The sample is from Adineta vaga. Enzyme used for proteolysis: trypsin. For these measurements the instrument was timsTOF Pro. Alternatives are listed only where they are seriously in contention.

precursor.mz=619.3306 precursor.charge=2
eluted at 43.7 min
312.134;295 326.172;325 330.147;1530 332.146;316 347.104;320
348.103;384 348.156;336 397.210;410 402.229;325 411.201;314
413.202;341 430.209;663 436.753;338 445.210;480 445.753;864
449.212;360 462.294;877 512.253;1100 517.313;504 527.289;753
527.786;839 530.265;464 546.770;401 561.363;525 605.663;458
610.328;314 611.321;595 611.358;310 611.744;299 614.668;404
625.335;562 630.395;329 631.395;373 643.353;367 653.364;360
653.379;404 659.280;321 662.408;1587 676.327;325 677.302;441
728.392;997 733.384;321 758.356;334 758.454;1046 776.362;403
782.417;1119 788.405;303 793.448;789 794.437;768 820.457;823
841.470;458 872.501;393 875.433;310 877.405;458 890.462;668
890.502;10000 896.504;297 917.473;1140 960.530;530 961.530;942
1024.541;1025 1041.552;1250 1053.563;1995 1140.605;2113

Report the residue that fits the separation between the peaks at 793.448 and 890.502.
The observed gap, 97.054, agrees with the residue mass of proline (P), 97.053.

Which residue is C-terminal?
Lysine, i.e. K.

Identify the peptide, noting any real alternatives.
#1 PSYPMTVTITK (prob. 99%)

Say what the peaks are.
ion	m/z
y4	462.294
y5	561.363
y6	662.408
y7	793.448
y8	890.502
y8 2+	445.753
y9	1053.563
y9 2+	527.289
y10	1140.605
b3	348.156
b4	445.210
b6	677.302
b7	776.362
b8	877.405
y8-H2O	872.501
y8-H2O 2+	436.753
b3-H2O	330.147
b6-H2O	659.280
b7-H2O	758.356
prec-H2O 2+	610.328
int. PMTVT	530.265
int. PMTVTI	643.353
y9 2+ 13C	527.786

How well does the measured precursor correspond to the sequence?
The calculated value is m/z 619.3285, and the resulting error is +3.4 ppm.